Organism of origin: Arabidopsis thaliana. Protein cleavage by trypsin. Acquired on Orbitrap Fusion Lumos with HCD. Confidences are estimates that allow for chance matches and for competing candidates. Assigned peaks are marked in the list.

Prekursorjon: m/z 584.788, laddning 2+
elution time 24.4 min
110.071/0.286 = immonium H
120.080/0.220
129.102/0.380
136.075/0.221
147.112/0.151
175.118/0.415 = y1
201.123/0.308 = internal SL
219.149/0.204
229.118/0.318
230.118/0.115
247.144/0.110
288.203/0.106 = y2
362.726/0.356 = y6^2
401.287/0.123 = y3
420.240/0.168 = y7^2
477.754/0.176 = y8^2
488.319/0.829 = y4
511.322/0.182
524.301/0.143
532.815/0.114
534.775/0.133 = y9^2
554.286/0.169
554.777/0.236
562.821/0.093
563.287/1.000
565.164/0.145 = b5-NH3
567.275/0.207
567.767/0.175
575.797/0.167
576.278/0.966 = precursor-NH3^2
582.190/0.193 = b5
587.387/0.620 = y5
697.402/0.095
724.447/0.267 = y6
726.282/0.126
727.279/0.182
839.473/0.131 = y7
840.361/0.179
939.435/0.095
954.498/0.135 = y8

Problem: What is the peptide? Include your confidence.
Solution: [Carbamyl]-GNDDHVSLIR
Est. probability: 90%

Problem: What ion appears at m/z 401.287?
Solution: For m/z 401.287, the assignment is y3: the last 3 residues (LIR), charge 1+.

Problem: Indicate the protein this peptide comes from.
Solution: 14-3-3-like protein GF14 chi (GRF1, P42643), residues 82 to 91 (shared; other genes: 2).